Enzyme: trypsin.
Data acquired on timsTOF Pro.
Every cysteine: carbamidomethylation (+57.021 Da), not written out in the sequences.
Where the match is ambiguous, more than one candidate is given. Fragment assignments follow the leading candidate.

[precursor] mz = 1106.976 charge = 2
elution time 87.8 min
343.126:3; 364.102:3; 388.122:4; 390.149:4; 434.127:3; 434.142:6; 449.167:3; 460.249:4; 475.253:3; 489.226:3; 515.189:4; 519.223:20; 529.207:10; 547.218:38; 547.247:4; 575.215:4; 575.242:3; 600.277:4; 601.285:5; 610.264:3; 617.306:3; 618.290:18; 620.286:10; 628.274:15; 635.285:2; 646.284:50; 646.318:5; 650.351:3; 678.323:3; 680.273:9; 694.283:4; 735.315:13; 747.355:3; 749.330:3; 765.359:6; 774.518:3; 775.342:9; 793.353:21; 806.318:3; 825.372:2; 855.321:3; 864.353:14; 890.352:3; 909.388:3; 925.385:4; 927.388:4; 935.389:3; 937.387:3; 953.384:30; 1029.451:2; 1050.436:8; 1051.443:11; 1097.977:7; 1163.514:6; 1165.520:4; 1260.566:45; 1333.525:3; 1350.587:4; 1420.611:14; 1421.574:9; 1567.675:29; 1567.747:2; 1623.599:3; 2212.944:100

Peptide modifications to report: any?
No, none.

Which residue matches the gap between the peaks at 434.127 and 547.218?
The distance between the peaks is 113.091, which fits the residue mass of leucine or isoleucine (L/I), 113.084.

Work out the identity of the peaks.
434.127 = b4 | 460.249 = y4 | 475.253 = DLVF internal | 519.223 = a5 | 529.207 = b5-H2O | 547.218 = b5 | 618.290 = a6 | 620.286 = y5 | 628.274 = b6-H2O | 646.284 = b6 | 735.315 = y6 | 765.359 = a7 | 775.342 = b7-H2O | 793.353 = b7 | 825.372 = y13-NH3++ | 864.353 = y7 | 925.385 = a8 | 935.389 = b8-H2O | 953.384 = b8 | 1050.436 = b9 | 1097.977 = precursor-H2O++ | 1163.514 = b10 | 1260.566 = y10 | 1420.611 = y11 | 1567.675 = y12 | 2212.944 = precursor

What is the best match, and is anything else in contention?
ASCDLVFCPLWEDCLDGR, probability 99%

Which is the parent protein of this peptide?
trypsin (cfi, A0A8D0DBK5, Sander lucioperca), residues 64 to 81.

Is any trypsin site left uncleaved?
No site was missed.